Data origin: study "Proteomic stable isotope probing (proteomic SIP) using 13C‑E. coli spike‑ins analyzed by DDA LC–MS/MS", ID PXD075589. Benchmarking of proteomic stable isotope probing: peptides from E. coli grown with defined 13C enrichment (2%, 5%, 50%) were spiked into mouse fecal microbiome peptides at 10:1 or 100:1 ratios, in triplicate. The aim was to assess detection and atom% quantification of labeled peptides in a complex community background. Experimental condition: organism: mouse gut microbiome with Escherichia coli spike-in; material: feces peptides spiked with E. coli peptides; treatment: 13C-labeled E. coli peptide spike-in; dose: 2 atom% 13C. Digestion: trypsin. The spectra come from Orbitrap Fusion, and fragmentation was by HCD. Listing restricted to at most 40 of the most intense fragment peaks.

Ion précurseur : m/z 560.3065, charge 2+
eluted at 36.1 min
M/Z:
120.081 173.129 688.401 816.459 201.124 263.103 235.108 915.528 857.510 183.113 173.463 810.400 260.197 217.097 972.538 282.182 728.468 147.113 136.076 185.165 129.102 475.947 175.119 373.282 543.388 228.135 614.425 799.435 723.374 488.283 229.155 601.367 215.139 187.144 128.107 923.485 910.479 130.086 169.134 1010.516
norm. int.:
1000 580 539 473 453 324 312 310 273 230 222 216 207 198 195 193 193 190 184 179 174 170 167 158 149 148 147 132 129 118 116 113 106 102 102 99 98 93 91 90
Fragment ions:
| m/z | ion |
|---|---|
| 147.113 | y1 |
| 260.197 | y2 |
| 373.282 | y3 |
| 543.388 | y5 |
| 614.425 | y6 |
| 728.468 | y7 |
| 857.510 | y8 |
| 972.538 | y9 |
| 263.103 | b2 |
| 129.102 | y1-H2O |
| 130.086 | y1-NH3 |
| 235.108 | a2 |
| 120.081 | imm F |
Best match: FDENAAVIIK (confidence 0.99)
Modifications: none
Mass error: +1.1 ppm
Explained intensity: 38%
Bonds covered: 8 of 9
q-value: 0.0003